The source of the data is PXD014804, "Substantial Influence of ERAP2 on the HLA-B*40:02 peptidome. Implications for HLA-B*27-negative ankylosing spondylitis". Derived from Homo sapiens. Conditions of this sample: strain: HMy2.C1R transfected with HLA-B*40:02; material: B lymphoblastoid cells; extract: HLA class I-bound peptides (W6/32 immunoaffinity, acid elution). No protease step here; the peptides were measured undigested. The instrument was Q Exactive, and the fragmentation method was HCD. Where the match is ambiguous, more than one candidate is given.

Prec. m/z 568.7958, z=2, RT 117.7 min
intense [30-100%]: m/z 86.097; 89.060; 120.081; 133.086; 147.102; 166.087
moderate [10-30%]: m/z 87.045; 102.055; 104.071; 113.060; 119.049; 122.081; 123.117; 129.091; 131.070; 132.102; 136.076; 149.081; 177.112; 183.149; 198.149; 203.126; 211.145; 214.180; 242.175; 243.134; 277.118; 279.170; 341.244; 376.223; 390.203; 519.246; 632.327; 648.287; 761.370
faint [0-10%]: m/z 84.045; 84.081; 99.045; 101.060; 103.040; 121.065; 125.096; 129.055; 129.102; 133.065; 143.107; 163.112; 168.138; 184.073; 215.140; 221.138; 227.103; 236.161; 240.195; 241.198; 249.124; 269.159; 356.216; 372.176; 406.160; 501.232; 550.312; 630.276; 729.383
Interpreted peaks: 166.087 [y1+] | 279.170 [y2+] | 376.223 [y3+] | 277.118 [b2+] | 390.203 [b3+] | 519.246 [b4+] | 632.327 [b5+] | 761.370 [b6+] | 729.383 [y6-H2O+] | 501.232 [b4-H2O+] | 249.124 [a2+] | 356.216 [int. IEI] | 372.176 [int. EIE] | 84.045 [imm(E-H2O)] | 86.097 [imm(L/I)] | 102.055 [imm(E)] | 120.081 [imm(F)]
Peptide: FEIEIEPLF
Conf.: 75%
Also possible: FEIEIEPIF (25%)
The sequence fits with Ile and with Leu.